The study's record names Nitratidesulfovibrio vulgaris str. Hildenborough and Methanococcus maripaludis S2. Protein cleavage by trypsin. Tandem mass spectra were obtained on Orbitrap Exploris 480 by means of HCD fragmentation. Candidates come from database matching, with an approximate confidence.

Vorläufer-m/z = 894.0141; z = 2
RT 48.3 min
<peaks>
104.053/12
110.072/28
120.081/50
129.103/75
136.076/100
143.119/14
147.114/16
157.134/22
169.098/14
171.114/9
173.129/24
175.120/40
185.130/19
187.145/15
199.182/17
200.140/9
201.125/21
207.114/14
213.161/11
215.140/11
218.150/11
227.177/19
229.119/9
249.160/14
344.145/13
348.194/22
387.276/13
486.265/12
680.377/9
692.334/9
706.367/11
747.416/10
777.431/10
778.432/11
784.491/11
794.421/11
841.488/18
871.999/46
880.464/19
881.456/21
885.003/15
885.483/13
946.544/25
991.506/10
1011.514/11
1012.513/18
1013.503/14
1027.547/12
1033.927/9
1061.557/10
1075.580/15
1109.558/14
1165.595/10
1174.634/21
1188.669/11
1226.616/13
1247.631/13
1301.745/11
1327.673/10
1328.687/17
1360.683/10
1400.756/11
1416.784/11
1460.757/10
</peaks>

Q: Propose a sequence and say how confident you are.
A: TIRDILEGYLPEVLR (firm)

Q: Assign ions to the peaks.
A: y1 (175.120) | y3 (387.276) | y8 (946.544) | y9 (1075.580) | y10 (1188.669) | y11 (1301.745) | y12 (1416.784) | b2 (215.140) | b4 (486.265) | b7 (841.488) | b9 (1061.557) | b10 (1174.634) | b12 (1400.756) | y13-NH3++ (778.432) | b8-NH3 (881.456) | a2 (187.145) | prec-H2O++ (885.003) | prec-NH3++ (885.483) | imm Y (136.076)

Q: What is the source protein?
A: Cysteine--tRNA ligase (cysS, Q72BQ5, Nitratidesulfovibrio vulgaris), residues 275 to 289.

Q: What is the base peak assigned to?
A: m/z: 136.076 | Ion: imm Y | Description: the immonium ion of tyrosine

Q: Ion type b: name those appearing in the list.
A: b2, b4, b7, b9, b10 and b12.